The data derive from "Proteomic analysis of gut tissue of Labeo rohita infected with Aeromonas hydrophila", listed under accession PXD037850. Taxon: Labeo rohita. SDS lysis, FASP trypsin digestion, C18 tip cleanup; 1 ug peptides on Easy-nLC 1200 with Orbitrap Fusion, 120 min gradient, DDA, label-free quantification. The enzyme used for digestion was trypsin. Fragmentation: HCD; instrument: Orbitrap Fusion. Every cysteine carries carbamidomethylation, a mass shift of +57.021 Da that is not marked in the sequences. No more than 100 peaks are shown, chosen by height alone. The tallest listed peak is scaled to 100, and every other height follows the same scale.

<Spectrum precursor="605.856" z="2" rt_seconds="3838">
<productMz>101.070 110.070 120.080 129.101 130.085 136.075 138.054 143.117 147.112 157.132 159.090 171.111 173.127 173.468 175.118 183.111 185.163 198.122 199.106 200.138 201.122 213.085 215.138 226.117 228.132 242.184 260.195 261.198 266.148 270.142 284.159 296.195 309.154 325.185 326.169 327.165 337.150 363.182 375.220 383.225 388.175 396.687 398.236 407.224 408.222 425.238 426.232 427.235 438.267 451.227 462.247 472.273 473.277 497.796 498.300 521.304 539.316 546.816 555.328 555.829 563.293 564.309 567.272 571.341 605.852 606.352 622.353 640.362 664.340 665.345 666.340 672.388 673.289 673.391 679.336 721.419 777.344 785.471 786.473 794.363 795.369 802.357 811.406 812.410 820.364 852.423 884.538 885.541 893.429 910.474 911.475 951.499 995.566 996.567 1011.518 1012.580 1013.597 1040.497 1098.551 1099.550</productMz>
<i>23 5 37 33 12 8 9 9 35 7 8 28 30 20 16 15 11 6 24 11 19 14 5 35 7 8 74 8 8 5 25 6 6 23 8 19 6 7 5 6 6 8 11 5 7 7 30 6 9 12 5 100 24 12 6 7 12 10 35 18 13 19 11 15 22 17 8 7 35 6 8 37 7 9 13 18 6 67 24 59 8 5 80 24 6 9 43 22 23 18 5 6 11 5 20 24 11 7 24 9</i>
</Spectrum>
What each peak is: {"147.112": "y1", "260.195": "y2", "375.220": "y3", "472.273": "y4", "571.341": "y5", "672.388": "y6", "785.471": "y7", "884.538": "y8", "555.328": "y10++", "199.106": "b2", "327.165": "b3", "426.232": "b4", "539.316": "b5", "640.362": "b6", "951.499": "b9", "129.101": "y1-H2O", "130.085": "y1-NH3", "242.184": "y2-H2O", "995.566": "y9-NH3", "497.796": "y9-H2O++", "546.816": "y10-NH3++", "309.154": "b3-H2O", "408.222": "b4-H2O", "521.304": "b5-H2O", "622.353": "b6-H2O", "721.419": "b7-H2O", "171.111": "a2", "398.236": "a4", "605.852": "p++", "325.185": "internal-PQV", "326.169": "internal-PDI", "425.238": "internal-VPDI", "438.267": "internal-PQVL", "101.070": "immonium Q", "261.198": "y2 13C", "427.235": "b4 13C", "473.277": "y4 13C", "498.300": "y9-H2O++ 13C", "555.829": "y10++ 13C", "606.352": "p++ 13C", "673.391": "y6 13C", "786.473": "y7 13C", "885.541": "y8 13C", "996.567": "y9-NH3 13C"}
Call: TPQVLTVPDIK
Reliability: 99%
Modified residues: none
Backbone bonds with an ion: 10 of 10
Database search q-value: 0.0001